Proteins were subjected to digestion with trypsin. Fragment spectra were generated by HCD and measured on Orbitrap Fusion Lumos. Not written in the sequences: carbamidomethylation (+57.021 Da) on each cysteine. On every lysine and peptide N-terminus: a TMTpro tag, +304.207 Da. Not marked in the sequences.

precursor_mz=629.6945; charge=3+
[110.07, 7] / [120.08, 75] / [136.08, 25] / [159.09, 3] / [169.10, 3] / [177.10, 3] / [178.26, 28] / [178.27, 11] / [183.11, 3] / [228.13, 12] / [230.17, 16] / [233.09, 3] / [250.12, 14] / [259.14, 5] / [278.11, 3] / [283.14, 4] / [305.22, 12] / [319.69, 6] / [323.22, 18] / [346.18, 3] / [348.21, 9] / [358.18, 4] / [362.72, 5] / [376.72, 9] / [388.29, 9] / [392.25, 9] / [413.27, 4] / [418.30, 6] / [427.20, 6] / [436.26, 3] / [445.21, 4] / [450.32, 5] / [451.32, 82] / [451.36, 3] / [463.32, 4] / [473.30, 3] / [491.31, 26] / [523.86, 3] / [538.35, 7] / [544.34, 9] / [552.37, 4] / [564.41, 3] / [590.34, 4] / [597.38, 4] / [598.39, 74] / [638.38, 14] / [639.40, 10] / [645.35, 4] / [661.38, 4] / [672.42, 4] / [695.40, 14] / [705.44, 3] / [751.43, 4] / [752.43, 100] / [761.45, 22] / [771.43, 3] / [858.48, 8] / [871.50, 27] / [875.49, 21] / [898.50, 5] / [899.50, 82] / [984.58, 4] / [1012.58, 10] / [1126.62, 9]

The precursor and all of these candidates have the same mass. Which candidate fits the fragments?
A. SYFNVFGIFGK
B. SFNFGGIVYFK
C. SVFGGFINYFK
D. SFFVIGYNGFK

Best fit: C

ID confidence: 99%
Annotation: 451.32 y1 | 598.39 y2 | 761.45 y3 | 875.49 y4 | 392.25 b1 | 491.31 b2 | 638.38 b3 | 695.40 b4 | 752.43 b5 | 899.50 b6 | 1012.58 b7 | 1126.62 b8 | 858.48 y4-NH3 | 473.30 b2-H2O | 463.32 a2 | 871.50 a6 | 228.13 int. IN | 250.12 int. NY-CO | 278.11 int. NY | 120.08 immonium F | 136.08 immonium Y | 305.22 whole tag